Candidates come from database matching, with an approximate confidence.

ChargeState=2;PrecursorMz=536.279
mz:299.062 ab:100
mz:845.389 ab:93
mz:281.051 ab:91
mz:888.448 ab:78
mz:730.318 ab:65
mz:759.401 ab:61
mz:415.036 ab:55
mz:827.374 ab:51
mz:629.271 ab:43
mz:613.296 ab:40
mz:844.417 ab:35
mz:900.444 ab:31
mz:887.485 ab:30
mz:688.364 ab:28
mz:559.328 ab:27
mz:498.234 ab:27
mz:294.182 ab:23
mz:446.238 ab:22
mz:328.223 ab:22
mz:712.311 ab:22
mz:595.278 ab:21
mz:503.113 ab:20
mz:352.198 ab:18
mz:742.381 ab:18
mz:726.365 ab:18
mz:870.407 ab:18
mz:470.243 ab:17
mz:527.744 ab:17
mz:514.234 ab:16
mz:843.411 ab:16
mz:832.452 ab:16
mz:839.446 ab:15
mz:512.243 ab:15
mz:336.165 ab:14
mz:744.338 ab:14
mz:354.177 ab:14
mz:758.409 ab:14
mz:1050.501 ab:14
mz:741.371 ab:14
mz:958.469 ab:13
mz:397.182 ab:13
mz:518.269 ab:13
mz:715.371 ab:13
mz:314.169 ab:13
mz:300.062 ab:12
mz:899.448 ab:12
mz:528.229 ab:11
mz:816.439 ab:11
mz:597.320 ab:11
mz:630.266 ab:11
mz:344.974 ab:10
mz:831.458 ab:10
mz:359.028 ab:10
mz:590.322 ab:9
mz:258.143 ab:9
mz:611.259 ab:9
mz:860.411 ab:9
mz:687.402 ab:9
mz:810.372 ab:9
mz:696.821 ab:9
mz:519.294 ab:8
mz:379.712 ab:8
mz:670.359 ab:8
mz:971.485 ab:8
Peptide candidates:
1. LITMTSAHTP (99%)
Modifications: none
Elemental formula: C46H78N12O15S
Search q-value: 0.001
Protein match: DNA-binding response regulator (MXAN_1093, Q1DDC0)
Protein positions: 154-163
Residues whose order the peaks leave open: S6-A7, H8-P10
Fragment assignments: {"b3": 328.223, "y3-H2O": 336.165, "y3": 354.177, "y5": 512.243, "y6-H2O": 595.278, "y6": 613.296, "y7": 744.338, "y8-H2O": 827.374, "y8": 845.389, "y9": 958.469}

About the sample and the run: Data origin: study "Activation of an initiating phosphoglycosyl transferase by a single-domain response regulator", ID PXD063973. The sample was sourced from Myxococcus xanthus DK 1622. The sample: strain: DK1622 background; material: cells. Digestion of the proteins employed trypsin. The instrument in this experiment was Orbitrap Exploris 480; ions were fragmented by HCD.